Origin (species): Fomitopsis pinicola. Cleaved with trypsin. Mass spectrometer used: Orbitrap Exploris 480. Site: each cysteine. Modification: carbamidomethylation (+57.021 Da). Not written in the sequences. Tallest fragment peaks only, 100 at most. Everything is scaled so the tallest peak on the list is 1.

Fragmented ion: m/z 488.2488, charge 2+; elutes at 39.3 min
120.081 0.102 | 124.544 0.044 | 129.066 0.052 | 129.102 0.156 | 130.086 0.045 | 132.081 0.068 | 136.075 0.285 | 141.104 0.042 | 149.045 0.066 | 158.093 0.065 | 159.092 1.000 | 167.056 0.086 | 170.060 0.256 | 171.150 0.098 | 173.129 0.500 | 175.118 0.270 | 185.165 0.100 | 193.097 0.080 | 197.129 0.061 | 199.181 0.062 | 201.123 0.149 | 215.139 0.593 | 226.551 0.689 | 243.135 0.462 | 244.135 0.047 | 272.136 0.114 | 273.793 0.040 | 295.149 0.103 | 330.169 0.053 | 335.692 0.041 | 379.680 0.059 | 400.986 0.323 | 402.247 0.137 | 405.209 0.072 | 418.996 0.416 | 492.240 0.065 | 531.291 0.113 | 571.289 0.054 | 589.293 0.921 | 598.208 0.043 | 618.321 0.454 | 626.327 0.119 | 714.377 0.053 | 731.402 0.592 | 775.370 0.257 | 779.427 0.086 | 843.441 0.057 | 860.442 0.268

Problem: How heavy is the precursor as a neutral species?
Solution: In daltons, 974.483, from (m/z − 1.00728) × 2.

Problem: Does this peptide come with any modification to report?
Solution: Modifications to report: none.

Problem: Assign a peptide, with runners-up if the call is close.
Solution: SIWPSTER (prob. 98%)

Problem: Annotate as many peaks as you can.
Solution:
159.092 → imm W
589.293 → y5
173.129 → a2
175.118 → y1
775.370 → y6
201.123 → b2
295.149 → y5²⁺
405.209 → y3
158.093 → y1-NH3
492.240 → y4
379.680 → y6-NH3²⁺
571.289 → b5

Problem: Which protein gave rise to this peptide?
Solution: NAD(P)-binding protein (DAEQUDRAFT_809135, A0A165SZM6, Daedalea quercina), residues 328 to 335; number of other genes with the same peptide: 1.

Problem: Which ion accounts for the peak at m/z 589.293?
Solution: You are looking at y5 at m/z 589.293, which corresponds to the last 5 residues (PSTER), charge 1+.

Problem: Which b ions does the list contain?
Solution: b2 and b5.